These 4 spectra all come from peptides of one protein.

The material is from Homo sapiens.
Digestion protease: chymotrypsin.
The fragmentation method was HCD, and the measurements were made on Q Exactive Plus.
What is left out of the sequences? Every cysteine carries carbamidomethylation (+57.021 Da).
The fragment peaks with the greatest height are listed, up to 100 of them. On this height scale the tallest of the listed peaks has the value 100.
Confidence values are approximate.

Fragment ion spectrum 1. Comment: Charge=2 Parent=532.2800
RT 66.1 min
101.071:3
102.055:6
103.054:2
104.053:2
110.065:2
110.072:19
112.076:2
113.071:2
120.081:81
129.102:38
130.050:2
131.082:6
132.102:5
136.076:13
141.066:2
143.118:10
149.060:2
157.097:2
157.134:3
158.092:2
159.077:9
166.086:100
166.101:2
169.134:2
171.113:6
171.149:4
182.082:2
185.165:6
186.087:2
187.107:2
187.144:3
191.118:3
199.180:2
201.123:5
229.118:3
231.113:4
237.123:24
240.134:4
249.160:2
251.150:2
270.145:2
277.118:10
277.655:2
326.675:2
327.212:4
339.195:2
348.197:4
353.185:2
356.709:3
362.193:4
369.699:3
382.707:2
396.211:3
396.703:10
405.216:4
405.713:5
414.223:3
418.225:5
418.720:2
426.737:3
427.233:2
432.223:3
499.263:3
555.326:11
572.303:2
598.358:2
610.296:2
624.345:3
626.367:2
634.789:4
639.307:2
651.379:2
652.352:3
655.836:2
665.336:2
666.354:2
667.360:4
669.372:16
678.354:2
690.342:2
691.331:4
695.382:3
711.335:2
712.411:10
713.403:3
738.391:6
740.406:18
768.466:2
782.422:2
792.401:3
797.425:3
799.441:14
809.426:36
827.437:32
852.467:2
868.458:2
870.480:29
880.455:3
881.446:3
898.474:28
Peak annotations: 166.086: y1 | 237.123: y2 | 171.113: b2 | 327.212: b3 | 555.326: b5 | 669.372: b6 | 740.406: b7 | 827.437: b8 | 414.223: b8++ | 898.474: b9 | 326.675: b6-NH3++ | 362.193: b7-NH3++ | 809.426: b8-H2O | 405.216: b8-H2O++ | 405.713: b8-NH3++ | 881.446: b9-NH3 | 143.118: a2 | 712.411: a7 | 799.441: a8 | 870.480: a9 | 131.082: int(AS-CO) | 141.066: int(AS-H2O) | 158.092: int(NA-CO) | 159.077: int(AS) | 186.087: int(NA) | 201.123: int(LD-CO) | 229.118: int(LD) | 499.263: int(RLDN) | 120.081: imm F
Putative peptide: GIRLDNASAF 99%

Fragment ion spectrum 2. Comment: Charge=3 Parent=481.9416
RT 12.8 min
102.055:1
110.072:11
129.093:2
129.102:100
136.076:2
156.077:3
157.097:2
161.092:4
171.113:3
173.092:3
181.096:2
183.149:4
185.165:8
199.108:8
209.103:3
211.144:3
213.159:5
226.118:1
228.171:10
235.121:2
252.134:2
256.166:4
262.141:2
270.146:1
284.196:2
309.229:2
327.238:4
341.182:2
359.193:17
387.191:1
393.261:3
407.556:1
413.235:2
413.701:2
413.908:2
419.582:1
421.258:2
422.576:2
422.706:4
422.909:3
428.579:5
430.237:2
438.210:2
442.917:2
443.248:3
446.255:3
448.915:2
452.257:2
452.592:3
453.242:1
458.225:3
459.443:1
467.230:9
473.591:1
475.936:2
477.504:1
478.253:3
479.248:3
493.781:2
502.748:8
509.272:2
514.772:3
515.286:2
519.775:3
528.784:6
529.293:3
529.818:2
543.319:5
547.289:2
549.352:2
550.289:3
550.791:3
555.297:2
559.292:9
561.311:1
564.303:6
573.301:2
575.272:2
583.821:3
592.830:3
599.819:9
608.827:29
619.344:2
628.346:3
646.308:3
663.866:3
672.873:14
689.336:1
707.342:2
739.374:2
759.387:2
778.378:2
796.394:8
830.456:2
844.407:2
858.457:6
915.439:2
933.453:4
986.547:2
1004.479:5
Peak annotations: 161.092: y2 | 262.141: y3 | 359.193: y4 | 739.374: y7 | 796.394: y8 | 933.453: y9 | 467.230: y9++ | 502.748: y10++ | 559.292: y11++ | 608.827: y12++ | 672.873: y13++ | 448.915: y13+++ | 228.171: b2 | 327.238: b3 | 543.319: b10++ | 341.182: y4-H2O | 778.378: y8-H2O | 915.439: y9-H2O | 458.225: y9-H2O++ | 550.289: y11-H2O++ | 599.819: y12-H2O++ | 663.866: y13-H2O++ | 211.144: b2-NH3 | 309.229: b3-H2O | 475.936: precursor-H2O+++ | 252.134: int(PTA-H2O) | 270.146: int(PTA) | 284.196: int(VIA) | 421.258: int(VIAH) | 438.210: int(HGKD) | 110.072: imm H | 550.791: y11-H2O++ iso1
Putative peptide: VKVIAHGKDHPTAA 99%

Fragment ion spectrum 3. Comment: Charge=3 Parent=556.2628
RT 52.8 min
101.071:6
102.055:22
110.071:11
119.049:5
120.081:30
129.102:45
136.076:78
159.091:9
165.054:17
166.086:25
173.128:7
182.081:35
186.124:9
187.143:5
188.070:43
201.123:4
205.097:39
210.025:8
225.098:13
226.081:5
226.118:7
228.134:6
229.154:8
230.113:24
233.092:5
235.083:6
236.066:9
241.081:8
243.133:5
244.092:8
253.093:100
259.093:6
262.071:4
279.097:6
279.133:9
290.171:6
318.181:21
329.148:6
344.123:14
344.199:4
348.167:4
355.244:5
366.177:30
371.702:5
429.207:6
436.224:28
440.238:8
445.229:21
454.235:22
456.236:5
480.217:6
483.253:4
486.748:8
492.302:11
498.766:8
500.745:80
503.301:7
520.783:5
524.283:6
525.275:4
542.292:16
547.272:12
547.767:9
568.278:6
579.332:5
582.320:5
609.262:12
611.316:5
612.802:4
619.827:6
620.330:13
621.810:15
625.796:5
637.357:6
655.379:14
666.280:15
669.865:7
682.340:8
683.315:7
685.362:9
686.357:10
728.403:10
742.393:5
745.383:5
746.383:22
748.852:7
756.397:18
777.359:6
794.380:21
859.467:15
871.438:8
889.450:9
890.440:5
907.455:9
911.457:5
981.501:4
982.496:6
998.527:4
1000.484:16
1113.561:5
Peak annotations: 182.081: y1 | 355.244: b3 | 492.302: b4 | 579.332: b5 | 290.171: b5++ | 742.393: b6 | 371.702: b6++ | 871.438: b7 | 436.224: b7++ | 1000.484: b8 | 500.745: b8++ | 1113.561: b9 | 621.810: b10++ | 279.097: y2-NH3 | 120.081: b2-NH3++ | 612.802: b10-H2O++ | 102.055: imm E | 110.071: imm H | 136.076: imm Y
Putative peptide: RVVHSYEELEENY 99%

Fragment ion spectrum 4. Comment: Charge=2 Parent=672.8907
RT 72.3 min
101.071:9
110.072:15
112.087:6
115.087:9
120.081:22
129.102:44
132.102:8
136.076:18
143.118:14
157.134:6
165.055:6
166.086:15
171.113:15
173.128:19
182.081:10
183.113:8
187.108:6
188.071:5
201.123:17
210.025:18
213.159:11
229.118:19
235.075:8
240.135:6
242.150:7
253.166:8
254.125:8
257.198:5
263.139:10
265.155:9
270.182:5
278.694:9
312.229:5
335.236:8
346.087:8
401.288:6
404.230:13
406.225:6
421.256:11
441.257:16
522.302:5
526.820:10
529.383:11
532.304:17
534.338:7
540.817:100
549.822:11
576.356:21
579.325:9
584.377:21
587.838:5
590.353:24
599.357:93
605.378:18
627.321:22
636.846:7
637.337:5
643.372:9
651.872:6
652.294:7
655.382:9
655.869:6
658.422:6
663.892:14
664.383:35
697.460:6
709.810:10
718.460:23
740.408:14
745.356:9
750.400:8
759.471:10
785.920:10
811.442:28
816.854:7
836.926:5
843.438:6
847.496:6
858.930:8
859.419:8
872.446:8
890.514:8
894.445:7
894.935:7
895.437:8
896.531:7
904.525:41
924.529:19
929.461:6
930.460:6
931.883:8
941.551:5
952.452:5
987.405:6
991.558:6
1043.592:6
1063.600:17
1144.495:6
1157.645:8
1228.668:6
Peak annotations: 166.086: y1 | 265.155: y2 | 421.256: y3 | 534.338: y4 | 605.378: y5 | 718.460: y6 | 847.496: y7 | 904.525: y8 | 587.838: y10++ | 171.113: b2 | 441.257: b4 | 627.321: b6 | 740.408: b7 | 811.442: b8 | 406.225: b8++ | 924.529: b9 | 540.817: b10++ | 590.353: b11++ | 404.230: y3-NH3 | 1043.592: y9-NH3 | 522.302: y9-NH3++ | 1157.645: y10-NH3 | 579.325: y10-NH3++ | 1063.600: b10-NH3 | 532.304: b10-NH3++ | 143.118: a2 | 896.531: a9 | 663.892: precursor-H2O++ | 664.383: precursor-NH3++ | 112.087: imm R-NH3 | 120.081: imm F
Putative peptide: VANRGEIAIRVF 99%

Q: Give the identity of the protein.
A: Pyruvate carboxylase, mitochondrial (PC, P11498).

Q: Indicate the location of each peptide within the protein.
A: VANRGEIAIRVF (42-53), RVVHSYEELEENY (205-217), GIRLDNASAF (404-413), VKVIAHGKDHPTAA (427-440).

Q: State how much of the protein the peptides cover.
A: 49/1178 residues (4%).